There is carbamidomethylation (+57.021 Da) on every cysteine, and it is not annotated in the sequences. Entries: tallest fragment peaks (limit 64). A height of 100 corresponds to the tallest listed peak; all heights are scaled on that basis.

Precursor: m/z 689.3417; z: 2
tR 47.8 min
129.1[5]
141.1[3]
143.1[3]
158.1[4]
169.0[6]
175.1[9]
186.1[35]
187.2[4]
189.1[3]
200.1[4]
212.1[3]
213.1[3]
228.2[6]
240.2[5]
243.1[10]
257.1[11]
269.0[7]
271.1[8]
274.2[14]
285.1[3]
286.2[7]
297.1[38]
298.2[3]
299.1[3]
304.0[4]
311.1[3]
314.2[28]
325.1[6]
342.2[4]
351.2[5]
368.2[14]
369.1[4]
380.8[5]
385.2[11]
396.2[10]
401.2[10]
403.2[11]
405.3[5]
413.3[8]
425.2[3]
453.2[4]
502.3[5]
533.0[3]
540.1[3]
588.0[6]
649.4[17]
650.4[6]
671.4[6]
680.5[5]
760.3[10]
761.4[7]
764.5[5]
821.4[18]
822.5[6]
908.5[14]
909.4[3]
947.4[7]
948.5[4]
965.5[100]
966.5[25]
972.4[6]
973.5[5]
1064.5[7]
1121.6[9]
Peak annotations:
mz,ion
175.1,y1 +R
274.2,y2 +V
403.2,y3 +E
502.3,y4 +V
649.4,y5 +F
764.5,y6 +D
821.4,y7 +G
908.5,y8 +S
965.5,y9 +G
1064.5,y10 +V
533.0,y10++
1121.6,y11 +G
186.1,b2 +AN
257.1,b3 +A
314.2,b4 +G
413.3,b5 +V
169.0,b2-NH3
240.2,b3-NH3
297.1,b4-NH3
396.2,b5-NH3
453.2,b6-NH3
286.2,a4
385.2,a5 or y3-H2O
680.5,precursor-H2O++
650.4,y5 isotope
822.5,y7 isotope
909.4,y8 isotope
966.5,y9 isotope
Match: ANAGVGSGDFVEVR
Confidence in the match: 0.99
Other possibilities: none close
PTMs: none
Chemical formula: C58H92N18O21
Mass error: +0.3 ppm
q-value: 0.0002
Neutral mass: 1376.669 Da

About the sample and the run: The study's record names Rhizobium sp. Leaf68 and Sphingomonas sp. Leaf257. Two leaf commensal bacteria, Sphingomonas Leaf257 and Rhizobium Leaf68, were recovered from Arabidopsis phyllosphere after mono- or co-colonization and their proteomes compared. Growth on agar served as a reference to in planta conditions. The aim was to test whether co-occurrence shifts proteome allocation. Digestion enzyme: trypsin. Mass spectrometer Orbitrap Fusion, fragmentation HCD. Fragment tolerance: 0.5 m/z.